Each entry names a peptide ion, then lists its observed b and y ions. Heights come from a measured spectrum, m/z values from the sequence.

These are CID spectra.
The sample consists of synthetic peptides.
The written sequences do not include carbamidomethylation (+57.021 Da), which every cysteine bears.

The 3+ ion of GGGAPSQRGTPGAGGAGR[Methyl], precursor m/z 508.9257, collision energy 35
- 172.072;0.03 [b3]
- 216.122;0.01 [y5^2]
- 243.109;0.18 [b4]
- 328.677;0.56 [y8^2]
- 340.162;0.01 [b5]
- 374.215;0.04 [y4]
- 427.194;0.06 [b6]
- 431.236;0.14 [y5]
- 435.215;0.30 [b10^2]
- 483.741;0.03 [b11^2]
- 485.762;0.01 [y11^2]
- 502.273;0.05 [y6]
- 547.771;0.16 [b13^2]
- 549.792;0.02 [y12^2]
- 559.295;0.07 [y7]
- 576.281;0.05 [b14^2]
- 593.308;0.04 [y13^2]
- 604.792;0.01 [b15^2]
- 640.311;0.01 [b16^2]
- 641.834;1.00 [y14^2]
- 656.347;0.22 [y8]
- 705.863;0.02 [y16^2]
- 869.422;0.19 [b10]

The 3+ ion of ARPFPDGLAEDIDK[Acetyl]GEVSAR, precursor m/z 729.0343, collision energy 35
- 246.156;0.05 [y2]
- 285.163;0.01 [b5^2]
- 325.198;0.02 [b3]
- 333.188;0.31 [y3]
- 342.677;0.02 [b6^2]
- 371.188;0.03 [b7^2]
- 394.717;0.05 [y7^2]
- 427.730;0.06 [b8^2]
- 432.257;0.30 [y4]
- 452.230;0.06 [y8^2]
- 463.248;0.05 [b9^2]
- 472.267;0.06 [b4]
- 508.772;0.05 [y9^2]
- 527.769;0.11 [b10^2]
- 561.299;0.12 [y5]
- 566.286;0.08 [y10^2]
- 569.319;0.02 [b5]
- 585.283;0.27 [b11^2]
- 618.321;0.53 [y6]
- 630.807;0.08 [y11^2]
- 641.825;0.32 [b12^2]
- 666.326;0.07 [y12^2]
- 684.346;0.11 [b6]
- 699.338;0.19 [b13^2]
- 722.868;0.57 [y13^2]
- 741.368;0.03 [b7]
- 751.378;0.03 [y14^2]
- 784.391;0.66 [b14^2]
- 788.426;0.14 [y7]
- 812.902;0.19 [b15^2]
- 854.452;0.11 [b8]
- 857.418;0.05 [y16^2]
- 877.423;0.35 [b16^2]
- 903.453;0.39 [y8]
- 925.489;0.09 [b9]
- 926.957;1.00 [b17^2]
- 930.952;0.03 [y17^2]
- 970.473;0.37 [b18^2]
- 979.479;0.10 [y18^2]
- 1005.992;0.12 [b19^2]
- 1016.537;0.07 [y9]
- 1054.532;0.05 [b10]
- 1057.529;0.02 [y19^2]
- 1131.564;0.10 [y10]
- 1169.559;0.09 [b11]
- 1260.607;0.05 [y11]
- 1282.643;0.05 [b12]
- 1397.670;0.03 [b13]

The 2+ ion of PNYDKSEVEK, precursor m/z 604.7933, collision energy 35
- 276.155;0.37 [y2]
- 296.153;0.02 [y5^2]
- 375.166;0.48 [b3]
- 417.714;0.13 [y7^2]
- 467.219;0.08 [b8^2]
- 490.193;0.08 [b4]
- 499.245;0.09 [y8^2]
- 504.266;0.39 [y4]
- 531.741;0.18 [b9^2]
- 556.267;0.87 [y9^2]
- 591.298;0.96 [y5]
- 618.288;0.56 [b5]
- 705.320;0.32 [b6]
- 719.393;0.13 [y6]
- 834.420;0.93 [y7]
- 933.431;0.86 [b8]
- 997.484;0.02 [y8]
- 1062.474;1.00 [b9]
- 1111.527;0.71 [y9]

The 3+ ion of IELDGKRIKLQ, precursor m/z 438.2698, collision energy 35
- 147.076;0.01 [y1]
- 243.134;0.09 [b2]
- 406.735;0.03 [b7^2]
- 421.782;0.06 [y7^2]
- 471.245;0.01 [b4]
- 479.296;0.07 [y8^2]
- 527.324;0.05 [b9^2]
- 528.266;0.02 [b5]
- 535.838;1.00 [y9^2]
- 583.866;0.05 [b10^2]
- 600.359;0.42 [y10^2]